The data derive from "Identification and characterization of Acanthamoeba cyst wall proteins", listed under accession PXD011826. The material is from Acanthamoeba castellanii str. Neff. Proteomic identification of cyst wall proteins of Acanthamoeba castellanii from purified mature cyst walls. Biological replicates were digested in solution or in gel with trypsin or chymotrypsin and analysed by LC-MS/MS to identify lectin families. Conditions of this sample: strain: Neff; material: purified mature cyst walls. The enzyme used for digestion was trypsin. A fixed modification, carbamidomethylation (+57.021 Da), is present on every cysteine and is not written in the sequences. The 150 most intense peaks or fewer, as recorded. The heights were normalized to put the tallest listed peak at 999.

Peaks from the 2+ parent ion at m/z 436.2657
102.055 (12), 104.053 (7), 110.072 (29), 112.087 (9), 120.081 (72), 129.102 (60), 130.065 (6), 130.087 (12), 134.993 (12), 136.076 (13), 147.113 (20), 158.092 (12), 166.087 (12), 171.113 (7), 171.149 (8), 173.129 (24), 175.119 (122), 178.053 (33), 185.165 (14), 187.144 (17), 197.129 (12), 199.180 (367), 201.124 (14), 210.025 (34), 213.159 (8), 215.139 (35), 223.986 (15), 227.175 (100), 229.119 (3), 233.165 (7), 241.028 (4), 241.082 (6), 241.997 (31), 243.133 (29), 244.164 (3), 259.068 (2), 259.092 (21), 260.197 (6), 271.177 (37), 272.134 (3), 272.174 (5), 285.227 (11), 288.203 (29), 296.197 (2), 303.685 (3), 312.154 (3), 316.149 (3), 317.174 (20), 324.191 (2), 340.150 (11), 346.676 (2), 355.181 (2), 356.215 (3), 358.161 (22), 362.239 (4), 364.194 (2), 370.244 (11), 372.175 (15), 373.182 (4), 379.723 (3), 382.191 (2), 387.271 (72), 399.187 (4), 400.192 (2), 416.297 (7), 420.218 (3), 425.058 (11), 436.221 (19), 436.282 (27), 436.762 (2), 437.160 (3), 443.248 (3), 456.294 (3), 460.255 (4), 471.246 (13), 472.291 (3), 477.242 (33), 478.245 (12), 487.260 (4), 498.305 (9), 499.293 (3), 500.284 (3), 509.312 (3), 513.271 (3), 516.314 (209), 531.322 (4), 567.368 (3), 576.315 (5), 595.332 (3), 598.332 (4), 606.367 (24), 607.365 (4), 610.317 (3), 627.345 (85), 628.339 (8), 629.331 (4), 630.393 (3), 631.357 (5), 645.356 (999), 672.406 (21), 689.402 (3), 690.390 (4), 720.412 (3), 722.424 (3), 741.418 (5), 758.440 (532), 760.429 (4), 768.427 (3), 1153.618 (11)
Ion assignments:
175.119 y1
288.203 y2
387.271 y3
516.314 y4
645.356 y5
758.440 y6
379.723 y6^2
227.175 b2
356.215 b3
158.092 y1-NH3
271.177 y2-NH3
370.244 y3-NH3
498.305 y4-H2O
627.345 y5-H2O
741.418 y6-NH3
199.180 a2
185.165 internal-VI-CO
201.124 internal-EV-CO
213.159 internal-VI
215.139 internal-LE-CO
229.119 internal-EV
241.082 internal-EE-H2O
243.133 internal-LE
259.092 internal-EE
340.150 internal-EEV-H2O
358.161 internal-EEV
372.175 internal-LEE
471.246 internal-LEEV
102.055 imm(E)
112.087 imm(R-NH3)
373.182 internal-LEE 13C
Potential peptides: {"ILEEVIR": "firm, 99%"}
Mods: none
Source protein: Arp2/3 complex 34 kDa subunit (ACA1_066000, L8GWZ2)
Observed mass: 870.517 Da
Stretches of unproven order: none